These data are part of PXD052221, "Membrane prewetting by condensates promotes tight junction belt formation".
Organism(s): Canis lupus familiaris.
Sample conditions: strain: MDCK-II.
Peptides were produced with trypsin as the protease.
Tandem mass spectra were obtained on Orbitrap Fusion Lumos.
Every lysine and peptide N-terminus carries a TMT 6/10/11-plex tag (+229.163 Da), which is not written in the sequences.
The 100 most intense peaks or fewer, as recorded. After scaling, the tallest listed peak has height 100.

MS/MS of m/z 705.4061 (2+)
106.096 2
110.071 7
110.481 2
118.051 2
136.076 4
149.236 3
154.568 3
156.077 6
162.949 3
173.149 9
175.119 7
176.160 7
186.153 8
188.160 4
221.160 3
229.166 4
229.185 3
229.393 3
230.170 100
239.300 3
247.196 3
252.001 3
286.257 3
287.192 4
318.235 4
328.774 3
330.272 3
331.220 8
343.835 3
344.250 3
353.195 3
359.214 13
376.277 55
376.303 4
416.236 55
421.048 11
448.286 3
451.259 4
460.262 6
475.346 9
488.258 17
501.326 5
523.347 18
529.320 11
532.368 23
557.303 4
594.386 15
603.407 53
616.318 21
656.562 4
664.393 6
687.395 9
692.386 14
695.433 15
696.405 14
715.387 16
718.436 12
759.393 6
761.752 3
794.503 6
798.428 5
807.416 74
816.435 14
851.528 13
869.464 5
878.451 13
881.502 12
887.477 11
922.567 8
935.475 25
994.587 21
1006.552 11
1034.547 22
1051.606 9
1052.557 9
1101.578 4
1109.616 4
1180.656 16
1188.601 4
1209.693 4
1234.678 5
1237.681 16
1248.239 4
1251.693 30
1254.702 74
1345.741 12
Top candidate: EEAGVTAFK (prob. 99%)
Mods: only the fixed ones
Elemental formula: C58[13C]8H106N12[15N]2O19
Calculated monoisotopic mass: 1408.7968 Da
Error: +0.6 ppm
Matched intensity: 38%
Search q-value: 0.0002
Measured neutral mass: 1408.798 Da
Peak identities: whole tag = 230.170, a1 = 331.220, b1 = 359.214, y1 = 376.277, a2 = 460.262, b2 = 488.258, y2 = 523.347, y3 = 594.386, b4 = 616.318, a5 = 687.395, y4 = 695.433, precursor-H2O²⁺ = 696.405, b5 = 715.387, y5 = 794.503, b6-H2O = 798.428, b6 = 816.435, y6 = 851.528, b7-H2O = 869.464, b7 = 887.477, y7 = 922.567, a8 = 1006.552, b8 = 1034.547, y8 = 1051.606